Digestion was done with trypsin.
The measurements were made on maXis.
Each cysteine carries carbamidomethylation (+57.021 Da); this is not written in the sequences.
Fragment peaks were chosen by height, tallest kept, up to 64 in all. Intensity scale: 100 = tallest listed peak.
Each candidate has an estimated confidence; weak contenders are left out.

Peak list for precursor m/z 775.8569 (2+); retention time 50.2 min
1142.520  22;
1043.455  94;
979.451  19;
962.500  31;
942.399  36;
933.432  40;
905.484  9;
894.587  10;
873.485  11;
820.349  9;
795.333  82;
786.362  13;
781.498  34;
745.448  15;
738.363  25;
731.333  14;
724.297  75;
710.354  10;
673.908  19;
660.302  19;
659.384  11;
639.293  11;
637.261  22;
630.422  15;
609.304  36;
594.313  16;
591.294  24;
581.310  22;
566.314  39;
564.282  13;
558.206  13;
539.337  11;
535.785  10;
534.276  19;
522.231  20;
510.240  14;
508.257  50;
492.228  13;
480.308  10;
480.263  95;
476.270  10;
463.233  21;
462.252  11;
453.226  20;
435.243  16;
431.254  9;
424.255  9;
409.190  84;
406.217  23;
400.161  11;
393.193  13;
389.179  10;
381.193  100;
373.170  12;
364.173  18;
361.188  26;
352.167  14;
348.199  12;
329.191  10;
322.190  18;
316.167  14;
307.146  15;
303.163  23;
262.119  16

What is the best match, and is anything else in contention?
GFGFVTFASDEAM[Oxidation]R [90%] or GFGFVTFGSEESMR [10%]

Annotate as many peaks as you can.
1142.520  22 [y10];
1043.455  94 [y9];
979.451  19 [y9-64];
962.500  31 [?];
942.399  36 [y8];
933.432  40 [?];
905.484  9 [?];
894.587  10 [?];
873.485  11 [?];
820.349  9 [?];
795.333  82 [y7];
786.362  13 [?];
781.498  34 [?];
745.448  15 [?];
738.363  25 [b7-18];
731.333  14 [y7-64];
724.297  75 [y6];
710.354  10 [?];
673.908  19 [?];
660.302  19 [?];
659.384  11 [?];
639.293  11 [?];
637.261  22 [y5];
630.422  15 [?];
609.304  36 [b6];
594.313  16 [?];
591.294  24 [b6-18];
581.310  22 [a6];
566.314  39 [?];
564.282  13 [?];
558.206  13 [?];
539.337  11 [?];
535.785  10 [?];
534.276  19 [?];
522.231  20 [y4];
510.240  14 [?];
508.257  50 [b5];
492.228  13 [?];
480.308  10 [?];
480.263  95 [a5];
476.270  10 [?];
463.233  21 [?];
462.252  11 [?];
453.226  20 [?];
435.243  16 [?];
431.254  9 [?];
424.255  9 [?];
409.190  84 [b4];
406.217  23 [?];
400.161  11 [?];
393.193  13 [y3];
389.179  10 [?];
381.193  100 [a4];
373.170  12 [?];
364.173  18 [?];
361.188  26 [?];
352.167  14 [internal FGF];
348.199  12 [?];
329.191  10 [?];
322.190  18 [?];
316.167  14 [?];
307.146  15 [?];
303.163  23 [?];
262.119  16 [b3]